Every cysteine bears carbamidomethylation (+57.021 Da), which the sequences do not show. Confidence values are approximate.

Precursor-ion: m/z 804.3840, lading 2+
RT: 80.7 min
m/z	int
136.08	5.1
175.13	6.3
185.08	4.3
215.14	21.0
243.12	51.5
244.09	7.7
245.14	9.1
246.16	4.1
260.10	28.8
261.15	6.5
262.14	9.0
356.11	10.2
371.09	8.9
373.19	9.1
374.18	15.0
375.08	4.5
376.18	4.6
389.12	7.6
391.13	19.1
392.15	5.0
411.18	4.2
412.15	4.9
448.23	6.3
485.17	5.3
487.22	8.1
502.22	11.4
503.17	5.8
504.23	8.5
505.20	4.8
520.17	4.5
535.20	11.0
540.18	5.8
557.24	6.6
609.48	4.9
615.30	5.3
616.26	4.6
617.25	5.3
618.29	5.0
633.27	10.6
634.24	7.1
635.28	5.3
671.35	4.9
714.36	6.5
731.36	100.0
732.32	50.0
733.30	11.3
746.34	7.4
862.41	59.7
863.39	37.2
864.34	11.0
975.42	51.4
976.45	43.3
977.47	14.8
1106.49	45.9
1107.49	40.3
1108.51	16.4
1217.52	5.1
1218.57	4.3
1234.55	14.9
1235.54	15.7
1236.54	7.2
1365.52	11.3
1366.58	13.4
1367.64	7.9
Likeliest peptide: LEMQMLMPVSWSR (probable, 90%)
PTMs: none
Chemical formula: C70H114N18O19S3
Theoretical neutral mass: 1606.7670 Da
Precursor error: -8.4 ppm
Intensity explained: 65%
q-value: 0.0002
Precursor neutral mass: 1606.753 Da
Fragment assignments: 175.13 is y1 | 262.14 is y2 | 448.23 is y3 | 535.20 is y4 | 731.36 is y6 | 862.41 is y7 | 975.42 is y8 | 1106.49 is y9 | 1234.55 is y10 | 1365.52 is y11 | 243.12 is b2 | 374.18 is b3 | 502.22 is b4 | 633.27 is b5 | 746.34 is b6 | 245.14 is y2-NH3 | 617.25 is y5-NH3 | 714.36 is y6-NH3 | 1217.52 is y10-NH3 | 356.11 is b3-H2O | 485.17 is b4-NH3 | 615.30 is b5-H2O | 215.14 is a2 | 375.08 is b3 iso1 | 732.32 is y6 iso1 | 863.39 is y7 iso1 | 1107.49 is y9 iso1 | 1218.57 is y10-NH3 iso1

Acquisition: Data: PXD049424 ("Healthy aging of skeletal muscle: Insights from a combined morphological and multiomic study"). The sample under study is from Homo sapiens. The sample: material: skeletal muscle biopsy; clinical group: healthy (no neuromuscular disorder); extract: whole tissue protein lysate, tryptic digest. The sample was digested using trypsin. MS/MS on Orbitrap Fusion Lumos, fragmentation by HCD. Fragment masses are of low resolution, good to about 0.5 m/z.